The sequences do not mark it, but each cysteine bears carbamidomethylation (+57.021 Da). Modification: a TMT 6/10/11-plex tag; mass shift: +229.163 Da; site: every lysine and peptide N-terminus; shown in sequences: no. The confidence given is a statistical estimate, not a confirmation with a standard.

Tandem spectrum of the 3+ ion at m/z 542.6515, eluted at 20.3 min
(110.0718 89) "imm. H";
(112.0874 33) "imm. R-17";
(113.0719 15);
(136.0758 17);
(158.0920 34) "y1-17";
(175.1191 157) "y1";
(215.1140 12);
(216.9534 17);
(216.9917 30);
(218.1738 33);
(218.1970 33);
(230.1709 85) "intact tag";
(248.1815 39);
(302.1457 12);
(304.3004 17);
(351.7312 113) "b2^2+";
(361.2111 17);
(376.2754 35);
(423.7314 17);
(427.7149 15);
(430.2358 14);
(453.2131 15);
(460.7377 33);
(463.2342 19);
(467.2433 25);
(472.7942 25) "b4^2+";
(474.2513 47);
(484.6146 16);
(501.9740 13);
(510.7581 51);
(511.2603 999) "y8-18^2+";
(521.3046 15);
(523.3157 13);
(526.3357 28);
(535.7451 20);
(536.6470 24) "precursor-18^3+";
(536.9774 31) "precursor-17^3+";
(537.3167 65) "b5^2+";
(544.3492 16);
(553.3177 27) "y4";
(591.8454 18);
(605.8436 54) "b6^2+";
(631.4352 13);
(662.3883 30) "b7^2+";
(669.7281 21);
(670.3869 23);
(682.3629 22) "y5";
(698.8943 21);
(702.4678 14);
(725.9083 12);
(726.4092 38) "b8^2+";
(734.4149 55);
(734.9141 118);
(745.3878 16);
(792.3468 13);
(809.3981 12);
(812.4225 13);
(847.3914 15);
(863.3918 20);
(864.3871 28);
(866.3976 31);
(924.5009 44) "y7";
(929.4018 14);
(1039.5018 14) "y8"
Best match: KDIEEHLQR (99%)
Formula: C65[13C]8H122N18[15N]2O21; Error: +1.5 ppm; Bond coverage: 7 of 8; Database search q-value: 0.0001; Species: Rattus norvegicus; Order not fixed by the main ion series: I3-E4

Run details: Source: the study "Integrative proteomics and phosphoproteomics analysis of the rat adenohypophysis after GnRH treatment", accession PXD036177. The sample was taken from Rattus norvegicus. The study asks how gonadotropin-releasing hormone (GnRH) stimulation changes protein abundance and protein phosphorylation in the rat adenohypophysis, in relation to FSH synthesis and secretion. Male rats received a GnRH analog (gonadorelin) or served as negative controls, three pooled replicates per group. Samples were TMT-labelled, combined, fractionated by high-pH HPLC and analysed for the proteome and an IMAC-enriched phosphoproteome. Conditions of this sample: material: adenohypophysis; multiplexed conditions: negative control and GnRH (gonadorelin) treated. The digesting enzyme was trypsin. The peptide ions were fragmented by HCD; the mass spectrometer was Q Exactive HF.